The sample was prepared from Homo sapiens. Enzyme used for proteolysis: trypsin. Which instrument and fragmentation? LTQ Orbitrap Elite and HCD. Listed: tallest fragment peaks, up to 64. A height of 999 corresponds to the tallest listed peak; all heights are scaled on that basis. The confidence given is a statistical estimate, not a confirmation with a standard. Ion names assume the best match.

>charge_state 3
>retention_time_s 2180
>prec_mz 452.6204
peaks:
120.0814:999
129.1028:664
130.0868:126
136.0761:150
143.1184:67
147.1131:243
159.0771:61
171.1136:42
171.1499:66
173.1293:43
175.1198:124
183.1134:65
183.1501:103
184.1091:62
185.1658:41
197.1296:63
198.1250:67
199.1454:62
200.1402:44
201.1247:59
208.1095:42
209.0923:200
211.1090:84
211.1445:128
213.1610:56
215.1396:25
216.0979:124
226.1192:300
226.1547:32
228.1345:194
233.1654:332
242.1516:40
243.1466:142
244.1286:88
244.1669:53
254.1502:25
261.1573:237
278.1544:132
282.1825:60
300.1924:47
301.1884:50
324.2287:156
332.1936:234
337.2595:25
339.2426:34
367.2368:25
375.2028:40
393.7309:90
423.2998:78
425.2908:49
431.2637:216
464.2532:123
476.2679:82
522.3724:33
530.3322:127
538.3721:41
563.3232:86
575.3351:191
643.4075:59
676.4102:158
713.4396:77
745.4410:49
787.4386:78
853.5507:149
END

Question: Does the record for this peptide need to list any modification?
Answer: No, none.

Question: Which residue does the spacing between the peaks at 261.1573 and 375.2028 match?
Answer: Between the peaks lies a gap of 114.0455, matching asparagine (N), for which the residue mass is 114.0429.

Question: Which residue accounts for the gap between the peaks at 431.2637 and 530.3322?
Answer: The peaks are 99.0685 apart, matching valine (V) with residue mass 99.0684.

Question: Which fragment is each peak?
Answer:
* 147.11 = y_1 +K
* 332.19 = y_3 +AN
* 431.26 = y_4 +V
* 530.33 = y_5 +V
* 643.41 = y_6 +I
* 853.55 = y_8 +PL
* 261.16 = b_2 +FI
* 375.20 = b_3 +N
* 713.44 = b_6 +KPL
* 129.10 = y_1-H2O
* 130.09 = y_1-NH3
* 244.13 = y_2-NH3
* 243.15 = b_2-H2O
* 233.17 = a_2
* 324.23 = int PLI
* 339.24 = int KPL
* 423.30 = int PLIV
* 120.08 = imm. F

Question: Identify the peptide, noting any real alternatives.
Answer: FINKPLIVVANK
Probability: 99%

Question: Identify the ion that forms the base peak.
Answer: The ion observed at m/z 120.0814 is imm. F. It represents the immonium ion of phenylalanine.

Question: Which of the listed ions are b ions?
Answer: b2, b3 and b6.

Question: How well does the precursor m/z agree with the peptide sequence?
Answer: Against the calculated m/z of 452.6185, the error is +4.2 ppm.